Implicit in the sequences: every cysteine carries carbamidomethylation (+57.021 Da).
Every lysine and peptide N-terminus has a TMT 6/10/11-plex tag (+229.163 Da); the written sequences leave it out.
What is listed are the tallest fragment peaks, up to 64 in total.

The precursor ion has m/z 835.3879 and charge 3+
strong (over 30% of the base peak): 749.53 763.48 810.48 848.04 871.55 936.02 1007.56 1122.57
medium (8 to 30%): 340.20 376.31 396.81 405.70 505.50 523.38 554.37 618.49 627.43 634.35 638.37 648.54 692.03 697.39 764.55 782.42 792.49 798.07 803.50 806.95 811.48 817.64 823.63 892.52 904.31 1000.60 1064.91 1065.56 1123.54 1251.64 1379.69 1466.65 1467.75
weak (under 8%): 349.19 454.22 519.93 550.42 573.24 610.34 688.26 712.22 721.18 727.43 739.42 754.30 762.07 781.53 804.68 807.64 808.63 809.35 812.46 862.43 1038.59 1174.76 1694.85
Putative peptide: EGGHSLPMSQEDDEEEEK
Chance of being right: 99%
PTMs: only the fixed ones
Elemental formula: C97[13C]8H164N24[15N]2O42S
Monoisotopic mass: 2503.1426 Da
Share of listed intensity explained: 75%
Cleavages seen: 14 of 17
Protein's organism: Mus musculus
Order not fixed by the main ion series: E1-H4
Assigned peaks: b5++ = 349.19 | y1 = 376.31 | b6++ = 405.70 | b7++ = 454.22 | y2 = 505.50 | b8++ = 519.93 | b9-H2O++ = 554.37 | b4 = 610.34 | b10-H2O++ = 618.49 | b10++ = 627.43 | y3 = 634.35 | b11++ = 692.03 | b5 = 697.39 | b12++ = 749.53 | y4 = 763.48 | y4 isotope = 764.55 | a6 = 782.42 | b6-H2O = 792.49 | b13-H2O++ = 798.07 | b13++ = 806.95 | b6 = 810.48 | b6 isotope = 811.48 | y12++ = 848.04 | b14-H2O++ = 862.43 | b14++ = 871.55 | y5 = 892.52 | y13++ = 904.31 | b15++ = 936.02 | b16++ = 1000.60 | y6 = 1007.56 | b8 = 1038.59 | y7 = 1122.57 | y7 isotope = 1123.54 | y8 = 1251.64 | y9 = 1379.69 | y10 = 1466.65 | y10 isotope = 1467.75 | y12 = 1694.85

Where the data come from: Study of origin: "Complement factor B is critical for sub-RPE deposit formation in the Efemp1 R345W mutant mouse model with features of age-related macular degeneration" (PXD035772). Sampled organism(s): Mus musculus. Peptides were generated by digestion with trypsin. Run on Orbitrap Fusion Lumos, fragmented with CID. Expect fragment mass errors of up to 0.5 m/z.